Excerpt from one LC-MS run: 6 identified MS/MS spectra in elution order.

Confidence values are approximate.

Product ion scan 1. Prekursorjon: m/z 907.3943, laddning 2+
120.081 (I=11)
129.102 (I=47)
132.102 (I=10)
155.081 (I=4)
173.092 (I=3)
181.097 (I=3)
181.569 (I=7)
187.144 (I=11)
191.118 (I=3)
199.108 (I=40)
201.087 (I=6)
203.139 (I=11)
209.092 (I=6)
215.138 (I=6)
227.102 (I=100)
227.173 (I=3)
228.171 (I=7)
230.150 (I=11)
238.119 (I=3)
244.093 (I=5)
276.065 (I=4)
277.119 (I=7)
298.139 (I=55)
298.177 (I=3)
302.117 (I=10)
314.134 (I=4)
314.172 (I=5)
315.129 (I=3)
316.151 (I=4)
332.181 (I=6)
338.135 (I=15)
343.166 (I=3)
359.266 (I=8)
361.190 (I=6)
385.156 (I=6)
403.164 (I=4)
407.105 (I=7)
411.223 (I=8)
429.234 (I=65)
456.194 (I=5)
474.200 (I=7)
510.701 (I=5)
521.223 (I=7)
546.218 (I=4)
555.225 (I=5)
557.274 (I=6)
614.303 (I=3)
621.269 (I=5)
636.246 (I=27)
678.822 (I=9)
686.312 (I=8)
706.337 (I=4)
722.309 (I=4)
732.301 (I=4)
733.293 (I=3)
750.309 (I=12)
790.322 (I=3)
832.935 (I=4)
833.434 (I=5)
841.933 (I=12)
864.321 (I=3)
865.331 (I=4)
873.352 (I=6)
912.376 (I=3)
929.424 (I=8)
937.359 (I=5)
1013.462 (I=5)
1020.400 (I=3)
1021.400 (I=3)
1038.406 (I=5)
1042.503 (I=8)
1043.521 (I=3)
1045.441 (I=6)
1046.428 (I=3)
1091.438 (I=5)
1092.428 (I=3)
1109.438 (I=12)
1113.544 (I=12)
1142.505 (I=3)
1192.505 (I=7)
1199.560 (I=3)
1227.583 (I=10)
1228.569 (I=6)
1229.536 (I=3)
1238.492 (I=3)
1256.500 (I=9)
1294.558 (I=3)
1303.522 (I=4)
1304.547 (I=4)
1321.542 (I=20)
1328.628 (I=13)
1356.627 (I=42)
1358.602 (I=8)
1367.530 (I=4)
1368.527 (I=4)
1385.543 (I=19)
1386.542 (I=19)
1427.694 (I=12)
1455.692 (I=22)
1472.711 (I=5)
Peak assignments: immonium F at 120.081; y1 at 132.102; y2 at 203.139; b2 at 230.150; int PEA at 298.139; int PGM(ox) at 302.117; y3-H2O at 314.172; y3 at 332.181; b3 at 361.190; int PGM(ox)T at 403.164; int MC(cam)D at 407.105; y4-H2O at 411.223; y4 at 429.234; int PGM(ox)TA at 474.200; b9-H2O++ at 510.701; b4 at 521.223; b10-H2O++ at 546.218; b10++ at 555.225; int PGM(ox)TAF at 621.269; b5 at 636.246; b6 at 733.293; b7 at 790.322; b8 at 937.359; b9-H2O at 1020.400; b9-H2O isotope at 1021.400; b9 at 1038.406; b10-CH4SO at 1045.441; b10-H2O at 1091.438; b10 at 1109.438; b11-CH4SO at 1192.505; b11-H2O at 1238.492; b11 at 1256.500; b12-H2O at 1367.530; b12-NH3 at 1368.527; b12 at 1385.543; b12 isotope at 1386.542
Match: TKMC(cam)DPGM(ox)TAFEPEAL (confident, 99%)
Share of listed intensity explained: 39%
Protein: Calcium/calmodulin-dependent protein kinase type II subunit alpha (CAMK2A, Q9UQM7)
Location: 370-385

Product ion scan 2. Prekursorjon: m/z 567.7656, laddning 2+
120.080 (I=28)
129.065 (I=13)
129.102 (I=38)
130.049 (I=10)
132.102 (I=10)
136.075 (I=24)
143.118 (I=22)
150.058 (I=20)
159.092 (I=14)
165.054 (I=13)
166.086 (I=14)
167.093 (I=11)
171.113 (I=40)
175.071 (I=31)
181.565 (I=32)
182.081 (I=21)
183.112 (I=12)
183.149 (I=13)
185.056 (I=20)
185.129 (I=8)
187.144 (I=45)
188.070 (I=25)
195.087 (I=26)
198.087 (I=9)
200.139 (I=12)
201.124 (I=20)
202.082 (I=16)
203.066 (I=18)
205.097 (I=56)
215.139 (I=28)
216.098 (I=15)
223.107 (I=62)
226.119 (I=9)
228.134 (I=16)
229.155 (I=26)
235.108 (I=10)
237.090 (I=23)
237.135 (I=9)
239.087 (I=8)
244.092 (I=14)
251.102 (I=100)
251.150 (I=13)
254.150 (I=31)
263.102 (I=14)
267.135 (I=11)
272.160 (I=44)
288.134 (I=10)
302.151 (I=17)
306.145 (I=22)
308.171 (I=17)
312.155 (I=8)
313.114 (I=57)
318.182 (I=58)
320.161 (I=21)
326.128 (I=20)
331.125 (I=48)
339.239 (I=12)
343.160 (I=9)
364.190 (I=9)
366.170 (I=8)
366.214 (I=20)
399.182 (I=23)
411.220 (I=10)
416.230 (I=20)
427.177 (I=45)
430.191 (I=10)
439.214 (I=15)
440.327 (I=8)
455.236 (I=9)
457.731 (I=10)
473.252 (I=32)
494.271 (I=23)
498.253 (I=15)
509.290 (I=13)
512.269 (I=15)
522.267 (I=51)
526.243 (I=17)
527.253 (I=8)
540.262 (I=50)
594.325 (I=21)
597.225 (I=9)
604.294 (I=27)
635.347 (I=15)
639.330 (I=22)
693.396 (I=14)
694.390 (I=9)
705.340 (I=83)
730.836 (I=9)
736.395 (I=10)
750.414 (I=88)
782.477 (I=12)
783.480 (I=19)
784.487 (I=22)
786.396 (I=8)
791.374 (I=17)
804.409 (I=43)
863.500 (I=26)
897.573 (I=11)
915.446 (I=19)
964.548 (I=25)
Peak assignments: immonium F at 120.080; y1 at 166.086; a2 at 175.071; b2-H2O at 185.056; b2 at 203.066; int GHL at 308.171; b3-H2O at 313.114; int MGH at 326.128; b3 at 331.125; y3 at 416.230; int TMGH at 427.177; b4 at 430.191; int MGHL at 439.214; y8-H2O++ at 457.731; y4 at 473.252; y5 at 604.294; y6 at 705.340; y7-H2O at 786.396; y7 at 804.409; y8-NH3 at 915.446
Match: DSQVTMGHLF (confident, 99%)
Share of listed intensity explained: 25%
Protein: Active breakpoint cluster region-related protein (ABR, Q12979)
Location: 165-174
Likely also present: VATLGVEVHPL (2+), giving y1 at 132.102; b2 at 171.113; y2 at 229.155; b3 at 272.160; y3 at 366.214; y5 at 594.325; y6 at 693.396; y7 at 750.414; y8 at 863.500; y9 at 964.548

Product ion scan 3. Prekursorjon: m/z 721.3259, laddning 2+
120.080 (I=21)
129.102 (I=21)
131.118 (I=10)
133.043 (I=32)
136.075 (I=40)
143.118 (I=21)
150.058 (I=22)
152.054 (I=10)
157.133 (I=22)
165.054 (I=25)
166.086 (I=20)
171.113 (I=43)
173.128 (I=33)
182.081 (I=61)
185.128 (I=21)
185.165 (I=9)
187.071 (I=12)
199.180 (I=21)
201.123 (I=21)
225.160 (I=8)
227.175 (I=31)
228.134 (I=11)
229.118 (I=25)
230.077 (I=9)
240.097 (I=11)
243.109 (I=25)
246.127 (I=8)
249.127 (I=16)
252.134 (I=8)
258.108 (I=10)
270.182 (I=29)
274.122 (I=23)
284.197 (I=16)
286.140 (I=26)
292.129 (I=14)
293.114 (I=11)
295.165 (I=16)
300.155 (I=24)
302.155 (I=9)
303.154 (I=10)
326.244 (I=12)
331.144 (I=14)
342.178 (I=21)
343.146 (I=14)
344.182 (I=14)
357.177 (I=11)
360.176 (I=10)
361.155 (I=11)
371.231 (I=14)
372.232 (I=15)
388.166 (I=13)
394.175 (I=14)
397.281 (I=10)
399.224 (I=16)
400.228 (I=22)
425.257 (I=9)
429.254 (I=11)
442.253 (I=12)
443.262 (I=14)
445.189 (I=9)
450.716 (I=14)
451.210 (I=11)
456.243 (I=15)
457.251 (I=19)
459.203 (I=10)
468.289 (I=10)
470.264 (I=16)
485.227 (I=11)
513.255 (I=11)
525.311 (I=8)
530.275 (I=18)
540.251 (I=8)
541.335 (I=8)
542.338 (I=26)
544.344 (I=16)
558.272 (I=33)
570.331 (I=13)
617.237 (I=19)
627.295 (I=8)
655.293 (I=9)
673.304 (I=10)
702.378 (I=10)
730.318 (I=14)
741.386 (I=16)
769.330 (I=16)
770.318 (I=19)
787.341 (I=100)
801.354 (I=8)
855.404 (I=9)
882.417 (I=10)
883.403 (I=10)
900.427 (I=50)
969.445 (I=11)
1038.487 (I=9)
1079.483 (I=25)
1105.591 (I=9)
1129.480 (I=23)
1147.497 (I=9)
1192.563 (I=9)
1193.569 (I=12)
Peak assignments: immonium C(cam) at 133.043; immonium Y at 136.075; a2 at 143.118; b2 at 171.113; y1 at 182.081; int GGL at 228.134; int GLD at 286.140; y2 at 295.165; a3 at 303.154; b3 at 331.144; int IC(cam)S-H2O at 343.146; int IC(cam)S at 361.155; b4 at 388.166; b5 at 445.189; int LDNI at 456.243; a6 at 530.275; b6 at 558.272; b7-H2O at 655.293; b7 at 673.304; b8-H2O at 769.330; b8-NH3 at 770.318; b8 at 787.341; b9-H2O at 882.417; b9-NH3 at 883.403; b9 at 900.427; b11-H2O at 1129.480; b11 at 1147.497
Match: VAC(cam)GGLDNIC(cam)SIY (confident, 99%)
Share of listed intensity explained: 37%

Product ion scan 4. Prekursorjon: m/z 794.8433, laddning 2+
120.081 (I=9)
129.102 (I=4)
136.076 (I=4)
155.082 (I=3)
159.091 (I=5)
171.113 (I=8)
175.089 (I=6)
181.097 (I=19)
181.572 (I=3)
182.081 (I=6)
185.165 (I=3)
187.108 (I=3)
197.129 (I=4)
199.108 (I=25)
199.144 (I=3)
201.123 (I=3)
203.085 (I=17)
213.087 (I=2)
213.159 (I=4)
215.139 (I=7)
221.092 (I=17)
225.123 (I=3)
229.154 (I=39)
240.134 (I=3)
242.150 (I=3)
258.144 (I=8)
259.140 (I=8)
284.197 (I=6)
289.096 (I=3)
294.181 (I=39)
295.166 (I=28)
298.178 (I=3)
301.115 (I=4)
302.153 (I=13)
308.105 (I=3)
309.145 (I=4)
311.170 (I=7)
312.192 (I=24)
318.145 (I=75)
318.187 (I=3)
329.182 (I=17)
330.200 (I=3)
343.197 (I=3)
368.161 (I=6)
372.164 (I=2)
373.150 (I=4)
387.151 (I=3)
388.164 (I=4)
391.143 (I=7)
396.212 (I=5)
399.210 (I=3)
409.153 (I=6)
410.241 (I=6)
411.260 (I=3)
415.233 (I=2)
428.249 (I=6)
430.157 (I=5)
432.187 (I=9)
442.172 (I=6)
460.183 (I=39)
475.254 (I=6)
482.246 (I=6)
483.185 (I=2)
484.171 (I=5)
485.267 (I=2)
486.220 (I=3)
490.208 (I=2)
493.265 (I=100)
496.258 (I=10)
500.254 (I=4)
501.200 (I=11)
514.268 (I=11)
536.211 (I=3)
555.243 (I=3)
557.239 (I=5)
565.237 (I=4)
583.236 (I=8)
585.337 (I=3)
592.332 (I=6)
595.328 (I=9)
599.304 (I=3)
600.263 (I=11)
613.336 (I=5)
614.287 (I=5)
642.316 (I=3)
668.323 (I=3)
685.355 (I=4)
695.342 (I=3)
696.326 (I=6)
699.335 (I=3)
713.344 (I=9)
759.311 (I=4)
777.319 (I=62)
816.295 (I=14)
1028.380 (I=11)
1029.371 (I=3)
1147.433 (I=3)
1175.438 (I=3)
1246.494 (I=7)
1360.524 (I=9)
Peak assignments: immonium F at 120.081; y2 at 229.154; b3 at 318.145; y3 at 343.197; b7 at 816.295; b9 at 1028.380; b10 at 1175.438; b11 at 1246.494; b12 at 1360.524
Match: VMSHMDDPDFANPL (fairly confident, 90%)
Share of listed intensity explained: 18%
Protein: Ubiquitin carboxyl-terminal hydrolase 5 (USP5, P45974)
Location: 692-705

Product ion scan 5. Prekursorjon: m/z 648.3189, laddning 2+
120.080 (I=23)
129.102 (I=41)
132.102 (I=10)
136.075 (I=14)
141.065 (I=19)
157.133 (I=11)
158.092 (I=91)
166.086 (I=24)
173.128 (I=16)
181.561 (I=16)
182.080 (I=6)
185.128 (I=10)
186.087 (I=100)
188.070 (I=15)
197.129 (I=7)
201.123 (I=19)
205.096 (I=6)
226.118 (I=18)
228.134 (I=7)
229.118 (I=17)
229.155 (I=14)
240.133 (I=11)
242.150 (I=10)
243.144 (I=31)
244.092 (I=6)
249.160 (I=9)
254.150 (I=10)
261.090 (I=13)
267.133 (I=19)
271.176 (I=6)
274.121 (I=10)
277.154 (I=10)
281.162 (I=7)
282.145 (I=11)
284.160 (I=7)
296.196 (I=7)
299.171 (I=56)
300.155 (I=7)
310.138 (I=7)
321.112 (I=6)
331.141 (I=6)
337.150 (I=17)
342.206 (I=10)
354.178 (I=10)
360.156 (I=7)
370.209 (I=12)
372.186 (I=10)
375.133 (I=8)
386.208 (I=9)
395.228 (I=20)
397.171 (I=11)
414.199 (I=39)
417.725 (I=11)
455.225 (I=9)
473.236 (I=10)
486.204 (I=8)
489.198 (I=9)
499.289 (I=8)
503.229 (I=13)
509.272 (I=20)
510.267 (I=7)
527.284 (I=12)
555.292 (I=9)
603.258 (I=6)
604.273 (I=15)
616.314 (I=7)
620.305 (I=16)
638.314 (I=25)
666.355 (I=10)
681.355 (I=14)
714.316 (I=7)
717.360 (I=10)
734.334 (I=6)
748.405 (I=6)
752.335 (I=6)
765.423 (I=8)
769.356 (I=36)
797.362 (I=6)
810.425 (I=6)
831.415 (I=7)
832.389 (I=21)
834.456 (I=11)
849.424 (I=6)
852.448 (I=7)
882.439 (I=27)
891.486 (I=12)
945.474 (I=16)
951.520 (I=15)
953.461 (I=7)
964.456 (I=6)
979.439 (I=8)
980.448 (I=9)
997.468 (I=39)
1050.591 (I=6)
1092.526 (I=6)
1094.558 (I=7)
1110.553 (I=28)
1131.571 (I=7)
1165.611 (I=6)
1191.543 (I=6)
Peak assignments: immonium F at 120.080; int AL-CO at 157.133; a2 at 158.092; y1 at 166.086; int AL at 185.128; b2 at 186.087; int LD-CO at 201.123; int LD at 229.118; int NK at 243.144; int EN at 244.092; int ME at 261.090; y2 at 267.133; a3 at 271.176; b3-H2O at 281.162; b3-NH3 at 282.145; b3 at 299.171; int ALD at 300.155; int ENK-H2O at 354.178; int DLM at 360.156; int ENK at 372.186; int MEN at 375.133; y3 at 395.228; b4-NH3 at 397.171; b4 at 414.199; int ENKT at 473.236; int DLME at 489.198; a5 at 499.289; int MENK at 503.229; y4 at 509.272; b5 at 527.284; y5-H2O at 620.305; y5 at 638.314; y6-NH3 at 752.335; y6 at 769.356; y7 at 882.439; y8-NH3 at 980.448; y8 at 997.468; y9 at 1110.553
Match: NALDLMENKTF (confident, 99%)
Share of listed intensity explained: 57%

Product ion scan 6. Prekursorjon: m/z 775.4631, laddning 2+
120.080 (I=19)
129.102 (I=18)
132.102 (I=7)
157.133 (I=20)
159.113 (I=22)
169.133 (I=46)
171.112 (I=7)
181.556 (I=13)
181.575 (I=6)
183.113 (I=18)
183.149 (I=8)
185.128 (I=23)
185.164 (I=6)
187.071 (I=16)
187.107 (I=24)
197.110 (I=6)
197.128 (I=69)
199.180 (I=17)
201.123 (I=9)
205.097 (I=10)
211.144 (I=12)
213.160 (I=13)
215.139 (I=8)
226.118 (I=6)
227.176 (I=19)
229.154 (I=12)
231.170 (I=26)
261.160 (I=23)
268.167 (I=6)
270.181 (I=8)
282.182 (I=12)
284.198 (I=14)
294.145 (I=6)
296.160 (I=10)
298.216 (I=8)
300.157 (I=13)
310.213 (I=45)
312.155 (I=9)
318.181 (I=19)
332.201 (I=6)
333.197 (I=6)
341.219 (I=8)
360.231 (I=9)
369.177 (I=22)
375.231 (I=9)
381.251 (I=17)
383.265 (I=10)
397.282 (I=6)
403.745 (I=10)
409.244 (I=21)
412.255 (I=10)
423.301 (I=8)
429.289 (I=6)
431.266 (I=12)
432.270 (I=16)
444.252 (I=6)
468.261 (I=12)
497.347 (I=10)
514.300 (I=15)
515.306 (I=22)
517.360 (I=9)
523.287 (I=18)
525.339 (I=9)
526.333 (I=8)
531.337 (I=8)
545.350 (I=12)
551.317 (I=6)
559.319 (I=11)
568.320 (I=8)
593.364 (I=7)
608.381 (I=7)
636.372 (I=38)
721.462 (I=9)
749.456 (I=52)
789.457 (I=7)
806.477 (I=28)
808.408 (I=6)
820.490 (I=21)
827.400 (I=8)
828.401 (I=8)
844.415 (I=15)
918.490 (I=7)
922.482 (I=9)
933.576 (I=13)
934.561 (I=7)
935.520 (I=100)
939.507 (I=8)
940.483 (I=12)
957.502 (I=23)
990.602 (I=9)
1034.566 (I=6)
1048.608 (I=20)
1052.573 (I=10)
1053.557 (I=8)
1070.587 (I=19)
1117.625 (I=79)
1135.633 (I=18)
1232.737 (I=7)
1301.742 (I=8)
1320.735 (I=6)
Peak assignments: y1 at 132.102; a2 at 157.133; b2 at 185.128; y2-H2O at 213.160; y2 at 231.170; b3 at 282.182; b6 at 593.364; b8 at 820.490; b9 at 933.576; b10 at 990.602; b13-H2O at 1301.742
Match: ALPPTINLLGELSVL (fairly confident, 90%)
Share of listed intensity explained: 10%
Protein: NADH-ubiquinone oxidoreductase chain 4 (MT-ND4, P03905)
Location: 368-382

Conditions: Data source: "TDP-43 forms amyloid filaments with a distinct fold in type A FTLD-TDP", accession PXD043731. The sample analysed here came from Homo sapiens. The study determines cryo-EM structures of assembled TDP-43 filaments from prefrontal cortex of individuals with type A FTLD-TDP. Mass spectrometry of the sarkosyl-insoluble, pronase-treated filament fraction was used to identify post-translational modifications of assembled TDP-43. The two runs are STAGE-tip fractions of chymotryptic digests; there is no control group. Proteolysis: chymotrypsin. MS instrument: Orbitrap Eclipse | fragmentation: HCD.